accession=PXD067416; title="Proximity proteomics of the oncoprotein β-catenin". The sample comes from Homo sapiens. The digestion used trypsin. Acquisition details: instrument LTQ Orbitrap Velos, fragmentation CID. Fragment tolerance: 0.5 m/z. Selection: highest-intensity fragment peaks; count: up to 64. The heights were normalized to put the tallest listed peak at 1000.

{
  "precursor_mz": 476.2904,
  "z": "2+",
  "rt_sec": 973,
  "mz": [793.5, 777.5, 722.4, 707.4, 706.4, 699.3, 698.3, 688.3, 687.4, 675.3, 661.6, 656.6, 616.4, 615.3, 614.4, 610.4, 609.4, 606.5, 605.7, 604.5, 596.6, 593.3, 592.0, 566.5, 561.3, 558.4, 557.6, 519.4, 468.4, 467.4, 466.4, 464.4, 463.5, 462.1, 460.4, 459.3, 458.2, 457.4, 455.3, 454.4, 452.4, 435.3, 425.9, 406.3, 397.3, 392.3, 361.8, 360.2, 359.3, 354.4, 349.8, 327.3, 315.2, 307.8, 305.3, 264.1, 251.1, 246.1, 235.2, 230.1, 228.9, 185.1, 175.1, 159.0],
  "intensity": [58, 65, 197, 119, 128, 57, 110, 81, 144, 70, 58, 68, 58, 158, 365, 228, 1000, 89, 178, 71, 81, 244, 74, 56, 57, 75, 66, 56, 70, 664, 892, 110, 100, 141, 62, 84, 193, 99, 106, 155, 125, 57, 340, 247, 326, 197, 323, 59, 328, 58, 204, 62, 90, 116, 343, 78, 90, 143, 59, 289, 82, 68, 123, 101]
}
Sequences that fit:
* TGALHILAR: firm
Calculated mass: 950.5661 Da
Precursor error: +0.1 ppm
Matched intensity: 43%
Termini: one end was not made by the enzyme
Order not fixed by the main ion series: H5-I6
Fragment ions: y1 +R = 175.1, y2 +A = 246.1, y3 +L = 359.3, y5 +HI = 609.4, y5²⁺ = 305.3, y6 +L = 722.4, y6²⁺ = 361.8, y7 +A = 793.5, y7²⁺ = 397.3, y8²⁺ +G = 425.9, b2 +TG = 159.0, b3 +A = 230.1, b6 +LHI = 593.3, b7 +L = 706.4, b8 +A = 777.5, b5-H2O = 462.1, a4 = 315.2, y3 M+1 = 360.2, y5 M+1 = 610.4